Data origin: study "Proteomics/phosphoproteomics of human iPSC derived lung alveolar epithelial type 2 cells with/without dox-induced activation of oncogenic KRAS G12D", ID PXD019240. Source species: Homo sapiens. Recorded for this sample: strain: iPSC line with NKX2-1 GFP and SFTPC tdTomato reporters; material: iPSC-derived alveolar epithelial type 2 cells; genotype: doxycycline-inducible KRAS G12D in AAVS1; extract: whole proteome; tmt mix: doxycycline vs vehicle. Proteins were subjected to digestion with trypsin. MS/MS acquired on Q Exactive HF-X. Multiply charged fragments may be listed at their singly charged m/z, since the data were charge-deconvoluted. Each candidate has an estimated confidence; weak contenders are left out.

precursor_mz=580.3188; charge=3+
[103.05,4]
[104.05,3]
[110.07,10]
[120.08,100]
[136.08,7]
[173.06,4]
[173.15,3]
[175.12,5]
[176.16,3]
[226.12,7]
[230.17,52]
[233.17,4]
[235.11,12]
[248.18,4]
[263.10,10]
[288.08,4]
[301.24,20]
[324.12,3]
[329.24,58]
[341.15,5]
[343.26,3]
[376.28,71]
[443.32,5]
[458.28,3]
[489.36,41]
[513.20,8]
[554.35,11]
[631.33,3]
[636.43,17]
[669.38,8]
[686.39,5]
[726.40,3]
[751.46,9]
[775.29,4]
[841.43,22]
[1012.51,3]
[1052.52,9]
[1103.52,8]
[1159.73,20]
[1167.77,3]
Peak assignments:
ion	m/z
Imm-F	120.08
int(DG)	173.06
int(PQ)	226.12
tag ion	230.17
int(DF-CO)	235.11
int(DF)	263.10
int(DGD)	288.08
a1+	301.24
b1+	329.24
int(PQD)	341.15
y1+	376.28
y2+	489.36
int(PQDGD)	513.20
b3+	554.35
y3+	636.43
b4+	669.38
b5+	726.40
y4+	751.46
b6+	841.43
b8+	1103.52
Call: [TMT6plex]-VPQDGDFDFLK[TMT6plex] (0.99)
Modified residues: a TMT 6/10/11-plex tag on the N-terminus and a TMT 6/10/11-plex tag on K11 | Formula: C75[13C]8H125N15[15N]2O23 | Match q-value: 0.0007 | Source protein: Serine/threonine-protein kinase 3 (STK3, Q13188) | Organism: Homo sapiens | Neutral mass: 1737.935 Da